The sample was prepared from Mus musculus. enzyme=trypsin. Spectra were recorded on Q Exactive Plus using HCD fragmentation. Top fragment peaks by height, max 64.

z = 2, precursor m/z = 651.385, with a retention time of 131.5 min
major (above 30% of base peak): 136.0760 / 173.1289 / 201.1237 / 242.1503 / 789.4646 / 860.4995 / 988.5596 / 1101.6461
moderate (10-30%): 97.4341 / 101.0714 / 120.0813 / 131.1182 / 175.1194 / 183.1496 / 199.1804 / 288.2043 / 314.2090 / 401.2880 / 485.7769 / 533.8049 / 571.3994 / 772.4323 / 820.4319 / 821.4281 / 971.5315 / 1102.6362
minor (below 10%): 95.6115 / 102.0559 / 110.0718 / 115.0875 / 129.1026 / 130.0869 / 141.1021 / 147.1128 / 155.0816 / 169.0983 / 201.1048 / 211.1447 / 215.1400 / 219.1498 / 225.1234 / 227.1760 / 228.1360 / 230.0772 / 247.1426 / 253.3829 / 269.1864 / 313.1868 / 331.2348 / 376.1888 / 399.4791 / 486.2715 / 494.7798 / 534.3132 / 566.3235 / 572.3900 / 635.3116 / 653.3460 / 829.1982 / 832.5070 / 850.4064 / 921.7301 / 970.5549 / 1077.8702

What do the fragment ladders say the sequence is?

In neutral form, the 2+ precursor at m/z 651.385 has a mass of 1300.755 Da.

From the C-terminus, the y series, with water plus one proton (19.018) as its origin:
y1 175.1194: +156.1016 = R
y2 288.2043: +113.0849 = L/I
y3 401.2880: +113.0837 = L/I
y5 571.3994: +170.1114 = a gap consistent with A + V, or G + L/I
y? 789.4646: +218.0652 = a gap consistent with A + M(+15.99), or M + S
y? 860.4995: +71.0349 = A
y? 988.5596: +128.0601 = Q
y? 1101.6461: +113.0865 = L/I
Going from the last y ion to the whole peptide (MH+): 200.12 = a gap consistent with L/I + S, or T + V

b ions in order from the N-terminus, measured from a proton (1.007):
b2 201.1237: +200.1164 = a gap consistent with L/I + S, or T + V
b3 314.2090: +113.0853 = L/I

Combined: [200.1164 Da]LQA[218.0652 Da][170.1114 Da]LLR. These steps give only the mass of each gap. Each L may be isoleucine.

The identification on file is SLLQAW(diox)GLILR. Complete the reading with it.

Gap 200.1164 -> SL (200.116)
Gap 218.0652 -> W(diox) (218.069)
Gap 170.1114 -> GL (170.106)
The whole peptide comes to 1300.750 Da, against 1300.755 measured.

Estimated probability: 90%
Annotation:
173.13 a2+
860.50 y7+
201.12 b2+
988.56 y8+
1101.65 y9+
242.15 int(LQ)
789.46 y6+
175.12 y1+
571.40 y5+
401.29 y3+
971.53 y8-NH3+
101.07 Imm-Q
199.18 int(LL-CO)
288.20 y2+
314.21 b3+
772.43 y6-NH3+
494.78 y8++
486.27 y8-NH3++
313.19 int(LQA)
227.18 int(LL)